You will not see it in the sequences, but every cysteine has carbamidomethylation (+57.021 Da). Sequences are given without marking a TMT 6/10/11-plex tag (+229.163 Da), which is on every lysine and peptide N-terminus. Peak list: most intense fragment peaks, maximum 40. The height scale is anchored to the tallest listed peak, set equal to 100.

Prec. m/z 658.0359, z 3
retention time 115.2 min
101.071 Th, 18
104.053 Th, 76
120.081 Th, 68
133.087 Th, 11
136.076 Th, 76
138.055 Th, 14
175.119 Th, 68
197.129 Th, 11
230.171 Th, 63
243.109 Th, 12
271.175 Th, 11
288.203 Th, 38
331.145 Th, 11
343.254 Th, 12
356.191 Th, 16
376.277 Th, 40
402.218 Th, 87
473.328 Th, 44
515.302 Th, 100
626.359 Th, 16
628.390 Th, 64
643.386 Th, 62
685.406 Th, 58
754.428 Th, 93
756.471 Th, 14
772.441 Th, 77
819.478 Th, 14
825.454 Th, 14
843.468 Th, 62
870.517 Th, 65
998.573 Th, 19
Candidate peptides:
#1 GDILGSAMQNIQNLLR, probability 99%
Molecular formula: C81[13C]4H147N24[15N]O26S | Theoretical neutral mass: 1971.0774 Da | Mass error: +4.3 ppm | Intensity explained: 78% | Source protein: Alpha-2-macroglobulin (A2M, A0ABI7YCN6) | Neutral mass: 1971.086 Da | Order not fixed by the main ion series: G1-D2, Q12-L14
Interpreted peaks:
ion	m/z
b_3	515.302
b_6-H2O	754.428
b_2	402.218
b_6	772.441
imm. M	104.053
y_1	175.119
y_7	870.517
b_4	628.390
whole tag	230.171
b_7	843.468
y_5	643.386
b_5	685.406
y_2	288.203
y_8	998.573
imm. Q	101.071
internal QNI	356.191
y_5-NH3	626.359
b_7-H2O	825.454
y_6	756.471
internal QN	243.109
internal AMQ	331.145
y_2-NH3	271.175

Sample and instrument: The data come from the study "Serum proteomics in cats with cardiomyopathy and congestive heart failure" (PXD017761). Species sampled: Felis catus. The study looks for serum protein biomarkers of feline primary cardiomyopathy with congestive heart failure. Serum from cats with cardiomyopathy and congestive heart failure, cats with asymptomatic cardiomyopathy and healthy cats was compared by TMT-based quantitative proteomics. Each run is a TMT sixplex pool of five samples plus a pooled internal standard. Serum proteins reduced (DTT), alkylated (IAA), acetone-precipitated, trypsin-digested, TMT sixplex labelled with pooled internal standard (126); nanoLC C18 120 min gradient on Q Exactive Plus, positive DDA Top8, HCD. Conditions of this sample: material: serum. The proteins were cleaved with trypsin.